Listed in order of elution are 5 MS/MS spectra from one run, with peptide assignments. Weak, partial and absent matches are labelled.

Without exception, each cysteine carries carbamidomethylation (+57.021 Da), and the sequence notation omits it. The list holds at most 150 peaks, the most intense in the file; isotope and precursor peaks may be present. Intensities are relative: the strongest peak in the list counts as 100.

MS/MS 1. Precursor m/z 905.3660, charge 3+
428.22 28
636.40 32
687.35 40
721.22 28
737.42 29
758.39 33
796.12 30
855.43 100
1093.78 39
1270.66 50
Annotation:
ion	m/z
y9	687.35
y10	758.39
y11	855.43
y11++	428.22
First choice: M(+15.99)YQGAGPDMGGAGGM(+15.99)DDDTPAGGSGGAGPK [20%]; else MYQGAGPDM(+15.99)GGAGGM(+15.99)DDDTPAGGSGGAGPK [20%]; else M(+15.99)YQGAGPDM(+15.99)GGAGGMDDDTPAGGSGGAGPK [20%]; else another sequence or form [40%]
Same sequence; the site is what is uncertain.

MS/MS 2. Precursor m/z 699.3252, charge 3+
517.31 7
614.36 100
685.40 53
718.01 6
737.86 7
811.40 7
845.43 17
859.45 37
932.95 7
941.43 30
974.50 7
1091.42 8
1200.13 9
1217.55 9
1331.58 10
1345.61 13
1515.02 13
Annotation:
ion	m/z
y4	517.31
y5	614.36
y6	685.40
y7	845.43
First choice: DLCTFKENDQCAPQTLR [90%]
Modifications: only the fixed ones
Formula: C86H138N26O31S2
Calculated mass: 2094.9463 Da
Explained intensity: 52%
Bond coverage: 4 of 16

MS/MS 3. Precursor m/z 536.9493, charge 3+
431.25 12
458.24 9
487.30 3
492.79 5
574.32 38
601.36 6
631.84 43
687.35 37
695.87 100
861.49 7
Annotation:
ion	m/z
y4	487.30
y8++	492.79
y9++	574.32
y10++	631.84
y11++	695.87
y11-NH3++	687.35
First choice: AFQDYNNRLAQLR [90%]
Modifications: none
Formula: C70H109N23O21
Calculated mass: 1607.8168 Da
Explained intensity: 87%
Bond coverage: 5 of 12

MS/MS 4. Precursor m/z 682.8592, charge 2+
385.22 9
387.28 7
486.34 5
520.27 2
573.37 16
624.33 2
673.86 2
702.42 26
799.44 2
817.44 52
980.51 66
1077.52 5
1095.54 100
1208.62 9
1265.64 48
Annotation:
ion	m/z
y4	486.34
y5	573.37
y6	702.42
y7	817.44
y8	980.51
y9	1095.54
y10	1208.62
y11	1265.64
b10	1077.52
y7-H2O	799.44
parent-H2O++	673.86
First choice: VGLDYDESVVIR [99%]
Modifications: none
Formula: C60H97N15O21
Calculated mass: 1363.6983 Da
Explained intensity: 95%
Bond coverage: 9 of 11

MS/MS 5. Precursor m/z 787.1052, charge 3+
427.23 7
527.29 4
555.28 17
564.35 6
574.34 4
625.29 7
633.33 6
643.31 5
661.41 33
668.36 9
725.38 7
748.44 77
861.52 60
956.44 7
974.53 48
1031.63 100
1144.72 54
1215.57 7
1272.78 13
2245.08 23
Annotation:
ion	m/z
y4	564.35
y5	661.41
y6	748.44
y7	861.52
y9	1031.63
y10	1144.72
y11	1272.78
b13	1215.57
b8-H2O	643.31
b11-H2O	956.44
internal PSELQ	555.28
internal PSELQL	668.36
First choice: STSASGGLPSELQLGLLSPLYLR [90%]
Modifications: none
Formula: C105H175N27O34
Calculated mass: 2358.2795 Da
Explained intensity: 79%
Bond coverage: 7 of 22

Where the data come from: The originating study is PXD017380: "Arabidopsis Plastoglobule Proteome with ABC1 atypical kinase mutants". The sample material stems from Arabidopsis thaliana. The sample: strain: Col-0; time: 2.5 weeks growth; medium: soil, 16 hour photoperiod. Protease for the digest: trypsin. The peptides were measured on Q Exactive.